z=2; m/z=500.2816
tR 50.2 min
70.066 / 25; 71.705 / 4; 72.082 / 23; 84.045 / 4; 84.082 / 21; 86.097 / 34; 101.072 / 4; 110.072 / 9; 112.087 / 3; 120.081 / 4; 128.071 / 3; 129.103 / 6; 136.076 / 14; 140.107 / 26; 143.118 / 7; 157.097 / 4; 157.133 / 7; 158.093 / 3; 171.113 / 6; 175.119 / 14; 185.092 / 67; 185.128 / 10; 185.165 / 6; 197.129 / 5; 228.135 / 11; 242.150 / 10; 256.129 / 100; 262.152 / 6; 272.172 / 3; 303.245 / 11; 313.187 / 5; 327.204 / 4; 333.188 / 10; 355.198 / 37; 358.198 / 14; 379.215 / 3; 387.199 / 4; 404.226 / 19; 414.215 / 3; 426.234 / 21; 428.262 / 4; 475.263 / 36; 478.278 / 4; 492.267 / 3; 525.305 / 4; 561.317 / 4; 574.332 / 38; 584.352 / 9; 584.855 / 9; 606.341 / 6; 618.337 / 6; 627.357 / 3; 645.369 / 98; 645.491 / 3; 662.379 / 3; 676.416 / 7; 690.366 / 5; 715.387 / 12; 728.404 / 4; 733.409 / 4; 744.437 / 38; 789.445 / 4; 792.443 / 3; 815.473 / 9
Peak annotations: y1 175.119, y2 262.152, y3 333.188, y4 404.226, y5 475.263, y6 574.332, y7 645.369, y8 744.437, y9 815.473, b2 185.092, b3 256.129, b4 355.198, b5 426.234, b6 525.305, y1-NH3 158.093, y4-NH3 387.199, y7-H2O 627.357, a2 157.097, a3 228.135, a4 327.204, int AV-CO 143.118, int AV 171.113, int AAV 242.150, int AAVA 313.187, Imm-V 72.082, Imm-R-NH3 112.087
What it could be:
#1 [Acetyl]-AAAVAVAAASR, 99%
Chemical formula: C42H74N14O14
Calculated monoisotopic mass: 998.5509 Da
Precursor error: -2.2 ppm
Intensity explained: 65%
Bonds covered: 9 of 10
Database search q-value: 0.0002
Protein: Interferon regulatory factor 2-binding protein 2 (IRF2BP2, Q7Z5L9)
Location: 2-12
Protein's organism: Homo sapiens
Neutral mass: 998.549 Da
Order not fixed by the main ion series: A1-A2

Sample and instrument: The origin of the sample is Homo sapiens. The sample: strain: U2OS; material: cells (histone gel bands from total extract). Digestion of the proteins employed trypsin. The mass spectrometer used was Q Exactive HF, with HCD as the fragmentation method.